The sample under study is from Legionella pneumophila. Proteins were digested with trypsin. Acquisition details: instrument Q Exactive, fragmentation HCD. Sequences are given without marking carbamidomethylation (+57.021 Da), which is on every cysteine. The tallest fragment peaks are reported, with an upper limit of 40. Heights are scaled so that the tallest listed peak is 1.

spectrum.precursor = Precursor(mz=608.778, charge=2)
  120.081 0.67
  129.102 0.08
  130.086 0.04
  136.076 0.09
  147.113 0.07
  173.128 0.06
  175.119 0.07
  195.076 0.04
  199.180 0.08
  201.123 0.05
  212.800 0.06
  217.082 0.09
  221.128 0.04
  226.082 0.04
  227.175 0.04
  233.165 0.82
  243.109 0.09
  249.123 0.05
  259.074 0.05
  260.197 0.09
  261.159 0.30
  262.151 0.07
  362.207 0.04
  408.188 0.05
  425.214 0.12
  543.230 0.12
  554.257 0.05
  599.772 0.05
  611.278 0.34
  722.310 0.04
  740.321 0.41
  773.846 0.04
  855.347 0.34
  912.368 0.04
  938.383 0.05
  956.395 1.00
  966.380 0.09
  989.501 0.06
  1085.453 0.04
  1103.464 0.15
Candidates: {"LFTDEGEYSR": 0.99}
Observed mass: 1215.541 Da
Fragment assignments: 120.081 = immonium F; 136.076 = immonium Y; 175.119 = y1; 217.082 = TD internal; 221.128 = FT-CO internal; 233.165 = a2; 249.123 = FT internal; 261.159 = b2; 262.151 = y2; 362.207 = b3; 408.188 = y3-NH3; 425.214 = y3; 543.230 = y9-H2O(2+); 554.257 = y4; 599.772 = precursor-H2O(2+); 611.278 = y5; 722.310 = y6-H2O; 740.321 = y6; 855.347 = y7; 938.383 = y8-H2O; 956.395 = y8; 1085.453 = y9-H2O; 1103.464 = y9